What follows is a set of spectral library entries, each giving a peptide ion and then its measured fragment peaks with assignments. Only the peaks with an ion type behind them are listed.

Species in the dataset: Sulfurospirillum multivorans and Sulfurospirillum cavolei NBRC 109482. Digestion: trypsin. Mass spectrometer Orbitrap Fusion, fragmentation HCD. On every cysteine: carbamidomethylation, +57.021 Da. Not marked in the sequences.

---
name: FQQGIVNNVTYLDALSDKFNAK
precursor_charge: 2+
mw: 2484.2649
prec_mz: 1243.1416
mz: [276.134,1485.755,809.415,607.356,993.536,1108.564,461.214,1221.650,574.298,120.081,479.261,1384.708,546.303,1812.906,1234.629,299.171,404.192,332.193,1097.067,1911.979,673.367,129.102,722.383,1000.522,1698.866,922.500,1041.548,147.113,444.188,1585.831,770.386,787.411,1105.578,398.239,259.107,557.272,1584.824,956.491,429.212,186.087]
intensity: [10000,8092,7582,6987,6944,6513,6422,6063,5665,4882,4468,4292,4241,4149,3922,3615,3183,3126,3120,3088,3068,2620,2485,2448,2420,2418,1990,1982,1871,1712,1709,1677,1662,1648,1580,1543,1455,1446,1408,1405]
assignment: ["b2+","y13+","y7+","y5+","y9+","y10+","b4+","y11+","b5+","imm. F","y4+","y12+","a5+","y16+","precursor-NH3++","QGI internal","b3+","y3+","y20-NH3++","y17+","b6+","y1-H2O+","y6+","b9+","y15+","y8+","y19++","y1+","b4-NH3+","y14+ isotope","b7-NH3+","b7+","y20++","QGIV internal","b2-NH3+","b5-NH3+","y14+","y17++","NNVT internal","QG internal"]
Probability correct: 99%

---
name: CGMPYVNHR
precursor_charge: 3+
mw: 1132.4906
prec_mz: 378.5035
mz: [525.290,426.221,136.076,175.119,688.353,349.100,233.129,218.059,785.407,133.043,393.206,312.178,409.194,261.123,508.263,110.071,252.109,671.327,446.153,190.065,295.151,392.167,331.089,158.092,156.593,384.693,768.380,344.680,321.105,262.473]
intensity: [10000,9570,8711,8169,7773,6929,6924,5864,3635,3633,3459,3423,3049,2852,1893,1472,1448,1442,1296,1260,1143,1140,999,984,925,814,733,700,619,490]
assignment: ["y4+","y3+","imm. Y","y1+","y5+","b3+","PY-CO internal","b2+","y6+","a1+","y6++","y2+","y3-NH3+","PY internal","y4-NH3+","imm. H","NH internal","y5-NH3+","b4+","a2+","y2-NH3+","MPY internal","b3-H2O+","y1-NH3+","y2++","y6-NH3++","y6-NH3+","y5++","a3+","y6+++"]
Probability correct: 99%

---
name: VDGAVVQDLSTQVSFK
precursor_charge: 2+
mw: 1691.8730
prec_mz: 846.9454
mz: [343.161,1251.660,1152.591,442.230,1024.532,244.093,272.124,796.421,315.166,381.213,1135.565,909.505,228.134,414.235,1350.728,480.282,120.081,129.102,325.151,709.389,147.113,327.203,541.299,215.103,294.181,424.219,608.342,1134.581,130.086,171.149,199.144,171.113]
intensity: [10000,6982,5693,5068,4575,3250,3171,2905,2440,2363,2246,2156,2030,1901,1772,1605,1525,1367,1366,1202,1198,941,784,756,746,711,670,560,507,477,446,427]
assignment: ["b4+","y11+","y10+","b5+","y9+","QD internal","b3+","y7+","a4+","y3+","y10-NH3+","y8+","VQ internal","a5+","y12+","y4+","imm. F","y1-H2O+","b4-H2O+","y6+","y1+","VVQ internal","b6+","b2+","y2+","b5-H2O+","y5+","y10-H2O+","y1-NH3+","VV-CO internal","VV internal","AV internal"]
Probability correct: 99%

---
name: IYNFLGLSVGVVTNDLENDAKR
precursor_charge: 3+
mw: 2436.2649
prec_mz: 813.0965
mz: [249.160,893.970,1175.566,136.076,1274.635,391.198,950.512,1430.725,277.155,808.917,715.866,1074.518,278.113,1081.067,845.449,120.081,234.124,425.182,538.267,175.119,1024.046,375.203,510.272,262.119,765.401,960.475,865.459,374.251,732.366,603.322,1373.704,637.821,1162.598,1616.827,258.145,588.286,201.123,171.113,1257.608,432.224,240.134,884.963,1529.791,244.129,343.198,1158.540,256.166,691.346,687.355]
intensity: [10000,8911,8760,8496,7852,7017,6250,6011,5322,4172,3916,3530,3394,3389,3330,3281,3066,2981,2976,2693,2656,2600,2554,2473,2153,2083,2026,1917,1799,1663,1562,1531,1307,1284,1238,1063,1053,1025,990,978,911,887,876,865,860,854,852,789,781]
assignment: ["a2+","y17++","y10+","imm. Y","y11+","b3+","y18++","y13+","b2+","y15++","y13++","y9+","YN internal","y20++","y7+","imm. F","NF-CO internal","YNF internal","b4+","y1+","y19++","NFL internal","a4+","NF internal","y14++","y8+","y16++","y3+","y6+","y5+","y12+","y11++","y21++","y15+","GLS internal","y10++","LS internal","LG internal","y11-NH3+","NFLG internal","GLS-H2O internal","y17-H2O++","y14+","SVG internal","SVGV internal","y10-NH3+","VGV internal","b6-NH3+","y12++"]
Probability correct: 99%

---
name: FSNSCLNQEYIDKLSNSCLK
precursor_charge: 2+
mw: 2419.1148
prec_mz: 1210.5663
mz: [708.335,1202.058,1064.549,949.514,821.420,1340.689,1177.625,507.260,129.102,1201.562,136.076,147.113,372.151,1711.840,621.303,1093.512,1036.492,260.197,1137.031,1469.727,420.227,596.214,120.081,436.183,1597.784,1080.444,951.399,130.086,934.375,912.963,709.298,361.154]
intensity: [10000,8698,7385,5737,5498,4954,3462,3306,3286,3085,2863,2745,2428,2393,2343,2251,2090,1956,1928,1918,1894,1735,1554,1518,1454,1428,1336,1314,1222,1169,1113,1106]
assignment: ["y6+","precursor-NH3++","y9+","y8+","y7+","y11+","y10+","y4+","y1-H2O+","precursor-H2O++","imm. Y","y1+","NQE internal","y14+","y5+","y18++","y17++","y2+","y19++","y12+","y3+","b5+","imm. F","b4+","y13+","b9+","b8+","y1-NH3+","b8-NH3+","y15++","b6+","SCL internal"]
Probability correct: 99%